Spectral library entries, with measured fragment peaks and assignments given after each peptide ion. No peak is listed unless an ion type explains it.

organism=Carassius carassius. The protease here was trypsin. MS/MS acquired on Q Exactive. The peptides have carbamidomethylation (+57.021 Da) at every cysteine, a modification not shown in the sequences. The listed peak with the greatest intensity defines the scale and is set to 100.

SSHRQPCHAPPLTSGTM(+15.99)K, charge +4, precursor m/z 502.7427
230.150 1 y2-CH4SO
294.149 1 y2
308.197 2 int(PPL)
388.221 2 y4-CH4SO
395.196 1 y3
434.208 2 y4-H2O
452.218 4 y4
468.230 1 b4
475.252 8 y5-CH4SO
486.714 1 b8-H2O²⁺
539.250 6 y5
576.300 9 y6-CH4SO
596.293 2 b5
622.288 1 y6-H2O
640.298 9 y6
825.383 1 a7
853.377 2 b7
929.476 2 y9-H2O
962.438 10 a8
990.435 21 b8
1033.476 17 a9
1043.459 5 b9-H2O
1061.474 100 b9
1130.528 3 a10
1158.523 33 b10
1227.583 3 a11
1255.577 2 b11
1368.662 6 b12
Probability correct: 0.99

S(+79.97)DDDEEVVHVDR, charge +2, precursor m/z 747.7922
175.119 13 y1
389.211 16 y3
415.109 17 b4-H3PO4
526.273 100 y4
625.344 57 y5
724.398 25 y6
853.449 57 y7
Probability correct: 0.99

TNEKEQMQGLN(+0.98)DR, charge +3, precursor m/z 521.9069
175.119 31 y1
216.098 19 b2
240.133 21 int(EK-H2O)
258.144 9 int(EK)
290.146 85 y2
343.168 5 y6-H2O²⁺
405.173 41 y3
518.256 7 y4
575.279 100 y5
602.281 7 b5
610.291 15 y10²⁺
674.811 15 y11²⁺
686.308 32 y6-NH3
703.336 27 y6
713.310 15 b6-NH3
730.337 15 b6
834.378 8 y7
861.375 7 b7
1091.486 5 y9
Probability correct: 0.99